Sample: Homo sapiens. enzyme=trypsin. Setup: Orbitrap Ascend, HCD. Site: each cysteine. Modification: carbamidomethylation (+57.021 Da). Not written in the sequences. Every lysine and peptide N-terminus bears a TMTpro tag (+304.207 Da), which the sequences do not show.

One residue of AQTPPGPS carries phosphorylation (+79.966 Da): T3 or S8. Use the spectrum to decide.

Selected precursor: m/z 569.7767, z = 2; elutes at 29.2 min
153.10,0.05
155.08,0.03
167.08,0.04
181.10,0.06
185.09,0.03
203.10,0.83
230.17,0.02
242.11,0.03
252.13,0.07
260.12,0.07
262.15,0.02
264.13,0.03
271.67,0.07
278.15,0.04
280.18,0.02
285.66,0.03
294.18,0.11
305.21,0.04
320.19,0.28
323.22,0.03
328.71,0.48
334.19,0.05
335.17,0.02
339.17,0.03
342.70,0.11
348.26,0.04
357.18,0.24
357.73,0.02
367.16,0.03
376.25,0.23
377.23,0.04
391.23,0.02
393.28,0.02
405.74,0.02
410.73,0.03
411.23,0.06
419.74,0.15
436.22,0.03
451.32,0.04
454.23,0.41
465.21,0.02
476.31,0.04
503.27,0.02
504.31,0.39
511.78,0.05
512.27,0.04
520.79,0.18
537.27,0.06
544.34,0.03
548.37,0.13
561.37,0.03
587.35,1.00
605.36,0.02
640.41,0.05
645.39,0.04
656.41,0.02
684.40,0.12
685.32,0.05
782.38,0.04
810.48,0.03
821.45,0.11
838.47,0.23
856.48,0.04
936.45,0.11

The peptide is AQT(+79.97)PPGPS; the site is T3. Checked against y2 at 203.10, y4 at 357.18 and y5 at 454.23: T3 fits, no fit for S8.

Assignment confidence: 0.99
What each peak is:
155.08 → internal PG
185.09 → y2-H2O
203.10 → y2
242.11 → y3-H2O
252.13 → internal PPG
260.12 → y3
305.21 → intact tag
339.17 → y4-H2O
348.26 → a1
357.18 → y4
376.25 → b1
436.22 → y5-H2O
454.23 → y5
476.31 → a2
504.31 → b2
520.79 → precursor-H3PO4^2+
537.27 → y6-H3PO4
587.35 → b3-H3PO4
684.40 → b4-H3PO4
685.32 → b3
782.38 → b4
838.47 → b6-H3PO4
936.45 → b6